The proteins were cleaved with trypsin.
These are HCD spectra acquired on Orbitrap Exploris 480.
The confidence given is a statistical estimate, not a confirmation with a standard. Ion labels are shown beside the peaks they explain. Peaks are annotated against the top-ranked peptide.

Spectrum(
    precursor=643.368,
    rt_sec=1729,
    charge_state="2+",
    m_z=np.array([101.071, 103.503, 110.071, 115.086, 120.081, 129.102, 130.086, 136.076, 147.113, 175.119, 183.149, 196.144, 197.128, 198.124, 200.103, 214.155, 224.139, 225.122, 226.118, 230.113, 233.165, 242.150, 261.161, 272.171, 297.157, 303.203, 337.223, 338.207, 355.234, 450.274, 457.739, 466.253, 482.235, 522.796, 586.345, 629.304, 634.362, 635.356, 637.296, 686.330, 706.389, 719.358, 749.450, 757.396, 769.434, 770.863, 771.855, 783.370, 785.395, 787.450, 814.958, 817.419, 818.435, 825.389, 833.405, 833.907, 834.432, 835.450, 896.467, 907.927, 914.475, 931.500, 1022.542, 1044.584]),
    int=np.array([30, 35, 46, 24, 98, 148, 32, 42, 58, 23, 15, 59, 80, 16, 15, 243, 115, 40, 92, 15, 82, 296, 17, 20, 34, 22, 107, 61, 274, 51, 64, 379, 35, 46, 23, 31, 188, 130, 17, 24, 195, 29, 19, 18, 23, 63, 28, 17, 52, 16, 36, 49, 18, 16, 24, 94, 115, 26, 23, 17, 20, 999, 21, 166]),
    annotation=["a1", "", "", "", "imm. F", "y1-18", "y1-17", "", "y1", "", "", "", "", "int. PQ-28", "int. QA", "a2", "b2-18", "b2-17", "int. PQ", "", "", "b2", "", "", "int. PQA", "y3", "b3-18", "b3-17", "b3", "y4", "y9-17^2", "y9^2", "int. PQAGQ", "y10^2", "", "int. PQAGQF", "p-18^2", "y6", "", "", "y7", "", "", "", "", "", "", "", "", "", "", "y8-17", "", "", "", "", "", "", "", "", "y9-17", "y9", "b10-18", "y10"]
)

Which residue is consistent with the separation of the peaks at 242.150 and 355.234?
The spacing comes out at 113.084. That corresponds to leucine or isoleucine (L/I), residue mass 113.084.

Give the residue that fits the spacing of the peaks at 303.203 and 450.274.
A residue mass of 147.068, that of phenylalanine (F), matches the observed gap of 147.071.

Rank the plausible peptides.
QLLPQAGQFGVK (99%)

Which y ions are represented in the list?
y1, y3, y4, y6, y7, y9 and y10.

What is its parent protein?
Xylose isomerase domain protein TIM barrel (Amuc_0254, B2UME8), residues 170 to 181.

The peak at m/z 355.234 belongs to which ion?
The signal at m/z 355.234 corresponds to b3, namely the first 3 residues (QLL), charge 1+.

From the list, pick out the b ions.
b2 and b3.